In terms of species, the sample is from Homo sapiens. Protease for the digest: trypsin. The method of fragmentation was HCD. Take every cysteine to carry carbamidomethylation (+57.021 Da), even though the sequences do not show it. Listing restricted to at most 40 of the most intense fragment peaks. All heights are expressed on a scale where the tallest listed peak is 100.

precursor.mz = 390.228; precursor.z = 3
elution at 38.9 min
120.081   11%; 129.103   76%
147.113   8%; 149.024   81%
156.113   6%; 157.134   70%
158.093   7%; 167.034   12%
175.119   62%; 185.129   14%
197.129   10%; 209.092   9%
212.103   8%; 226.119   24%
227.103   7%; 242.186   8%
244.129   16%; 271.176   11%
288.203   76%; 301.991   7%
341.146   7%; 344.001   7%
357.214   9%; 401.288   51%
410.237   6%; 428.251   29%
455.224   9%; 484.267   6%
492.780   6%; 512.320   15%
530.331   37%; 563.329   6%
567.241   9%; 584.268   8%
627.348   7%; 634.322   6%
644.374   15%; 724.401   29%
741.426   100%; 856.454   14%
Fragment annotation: 175.119 is y1 +R; 288.203 is y2 +I; 401.288 is y3 +L; 530.331 is y4 +Q[Deamidated]; 644.374 is y5 +N; 741.426 is y6 +P; 856.454 is y7 +D; 492.780 is y8++ +K; 185.129 is b2 +AL; 428.251 is b4 +KD; 158.093 is y1-NH3; 271.176 is y2-NH3; 512.320 is y4-H2O; 627.348 is y5-NH3; 724.401 is y6-NH3; 484.267 is y8-NH3++; 410.237 is b4-H2O; 157.134 is a2; 212.103 is int. PN; 242.186 is int. LK; 244.129 is int. KD; 341.146 is int. PNQ[Deamidated]; 357.214 is int. LKD; 455.224 is int. KDPN
Interpretation: ALKDPNQ[Deamidated]LIR
Conf.: 98%
PTMs: deamidation on Q7
Elemental formula: C51H89N15O16
Calculated mass: 1167.6612 Da
Intensity explained: 68%
Cleavages seen: 8 of 9
From protein: AP-3 complex subunit beta-1 (AP3B1, O00203)
Protein positions: 123-132
Taxon: Homo sapiens
Neutral mass: 1167.662 Da